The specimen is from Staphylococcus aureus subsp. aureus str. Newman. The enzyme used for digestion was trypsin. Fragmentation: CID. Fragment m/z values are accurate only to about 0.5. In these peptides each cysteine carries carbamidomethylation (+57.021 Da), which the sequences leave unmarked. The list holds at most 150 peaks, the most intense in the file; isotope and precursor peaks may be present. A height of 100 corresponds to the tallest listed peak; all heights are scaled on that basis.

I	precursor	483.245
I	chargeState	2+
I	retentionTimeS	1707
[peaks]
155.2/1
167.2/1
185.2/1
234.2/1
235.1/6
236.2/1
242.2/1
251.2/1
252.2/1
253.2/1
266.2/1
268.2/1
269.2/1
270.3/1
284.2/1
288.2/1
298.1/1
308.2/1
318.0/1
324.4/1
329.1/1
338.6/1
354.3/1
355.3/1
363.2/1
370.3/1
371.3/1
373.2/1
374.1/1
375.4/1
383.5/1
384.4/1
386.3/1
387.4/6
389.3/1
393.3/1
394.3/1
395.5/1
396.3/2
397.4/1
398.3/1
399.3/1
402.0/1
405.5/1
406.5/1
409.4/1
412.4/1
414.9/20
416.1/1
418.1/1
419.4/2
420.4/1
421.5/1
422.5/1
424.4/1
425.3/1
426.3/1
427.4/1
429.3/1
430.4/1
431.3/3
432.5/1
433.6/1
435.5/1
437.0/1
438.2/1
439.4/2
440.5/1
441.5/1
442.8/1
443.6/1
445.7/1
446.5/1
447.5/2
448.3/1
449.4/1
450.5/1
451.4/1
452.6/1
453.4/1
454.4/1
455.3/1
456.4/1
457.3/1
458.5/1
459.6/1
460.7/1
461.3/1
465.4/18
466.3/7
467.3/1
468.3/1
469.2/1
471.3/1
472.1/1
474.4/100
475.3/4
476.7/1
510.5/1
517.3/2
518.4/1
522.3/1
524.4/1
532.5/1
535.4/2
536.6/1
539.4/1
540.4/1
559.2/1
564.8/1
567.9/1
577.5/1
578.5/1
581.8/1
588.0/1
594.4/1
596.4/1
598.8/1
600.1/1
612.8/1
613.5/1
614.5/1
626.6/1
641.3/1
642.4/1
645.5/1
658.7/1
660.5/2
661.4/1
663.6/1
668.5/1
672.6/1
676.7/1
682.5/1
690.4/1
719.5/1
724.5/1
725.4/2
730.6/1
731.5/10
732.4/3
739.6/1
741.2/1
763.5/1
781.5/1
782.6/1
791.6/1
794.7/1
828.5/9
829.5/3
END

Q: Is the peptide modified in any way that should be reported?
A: Yes, as follows: a heavy SILAC label on R8.

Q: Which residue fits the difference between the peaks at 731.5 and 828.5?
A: Between the peaks lies a gap of 97.0, matching proline (P), for which the residue mass is 97.1.

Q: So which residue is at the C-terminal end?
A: Arginine (R)

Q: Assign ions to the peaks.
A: y3+ +FVR[Label:13C(6)15N(4)] (431.3), y5+ +ND (660.5), y6+ +A (731.5), y7+ +P (828.5), y7++ (414.9), b2+ +HP (235.1), parent-H2O++ (474.4), y3+ isotope (432.5), y6+ isotope (732.4), y7+ isotope (829.5)

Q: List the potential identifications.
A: HPANDFVR[Label:13C(6)15N(4)]
Estimated probability: 0.98

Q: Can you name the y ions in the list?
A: y3, y5, y6 and y7.